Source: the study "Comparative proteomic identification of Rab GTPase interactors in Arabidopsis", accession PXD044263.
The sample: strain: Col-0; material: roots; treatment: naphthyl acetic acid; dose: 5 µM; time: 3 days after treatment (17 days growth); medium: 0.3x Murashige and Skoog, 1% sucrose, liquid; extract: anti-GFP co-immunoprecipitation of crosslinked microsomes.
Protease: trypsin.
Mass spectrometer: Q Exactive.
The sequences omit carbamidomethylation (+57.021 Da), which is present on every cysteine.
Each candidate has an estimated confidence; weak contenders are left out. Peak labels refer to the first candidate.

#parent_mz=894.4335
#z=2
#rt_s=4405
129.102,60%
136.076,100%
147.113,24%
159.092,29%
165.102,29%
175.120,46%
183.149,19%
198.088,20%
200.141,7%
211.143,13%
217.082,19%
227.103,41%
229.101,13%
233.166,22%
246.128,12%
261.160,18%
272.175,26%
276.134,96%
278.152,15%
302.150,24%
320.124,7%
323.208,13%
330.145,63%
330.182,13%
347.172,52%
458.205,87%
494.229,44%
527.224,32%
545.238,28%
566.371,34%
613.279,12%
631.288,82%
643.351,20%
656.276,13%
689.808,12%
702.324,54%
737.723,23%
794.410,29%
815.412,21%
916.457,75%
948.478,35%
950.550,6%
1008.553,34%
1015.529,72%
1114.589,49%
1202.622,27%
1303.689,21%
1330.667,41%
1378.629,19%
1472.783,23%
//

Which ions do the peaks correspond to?
- y1, 147.113
- y2, 278.152
- y4, 494.229
- y5, 631.288
- y6, 702.324
- y7, 815.412
- y8, 916.457
- y9, 1015.529
- y10, 1114.589
- y12, 1330.667
- b3, 330.145
- b4, 458.205
- b5, 545.238
- y1-H2O, 129.102
- y5-H2O, 613.279
- b5-H2O, 527.224
- a3, 302.150
- int(SE), 217.082
- int(FQ), 276.134
- int(AFQ), 347.172

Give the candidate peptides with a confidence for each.
[-17.0265]-QAFQSEVVTLAHSEMK
ID confidence: 99%